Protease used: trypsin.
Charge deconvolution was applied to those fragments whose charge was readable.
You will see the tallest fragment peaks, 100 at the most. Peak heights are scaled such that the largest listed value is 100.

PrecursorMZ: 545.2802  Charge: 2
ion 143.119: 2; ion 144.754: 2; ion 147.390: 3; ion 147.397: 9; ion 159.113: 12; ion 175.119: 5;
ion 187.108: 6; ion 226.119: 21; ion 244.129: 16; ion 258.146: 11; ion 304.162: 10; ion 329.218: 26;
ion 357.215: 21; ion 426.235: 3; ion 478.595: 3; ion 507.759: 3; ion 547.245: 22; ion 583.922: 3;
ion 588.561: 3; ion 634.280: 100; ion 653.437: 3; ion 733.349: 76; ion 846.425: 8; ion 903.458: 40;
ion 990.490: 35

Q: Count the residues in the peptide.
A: Number of residues: 11.

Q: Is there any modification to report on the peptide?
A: Nope.

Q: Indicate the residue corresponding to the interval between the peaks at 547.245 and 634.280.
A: The gap amounts to 87.035; the matching residue is serine (S) at residue mass 87.032.

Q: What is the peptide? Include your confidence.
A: VSGLVSGGEER - 0.99

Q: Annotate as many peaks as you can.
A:
a2: 159.113
y1: 175.119
b2: 187.108
b3-H2O: 226.119
b3: 244.129
int SGL: 258.146
y2: 304.162
a4: 329.218
b4: 357.215
y5: 547.245
y6: 634.280
y7: 733.349
y8: 846.425
y9: 903.458
y10: 990.490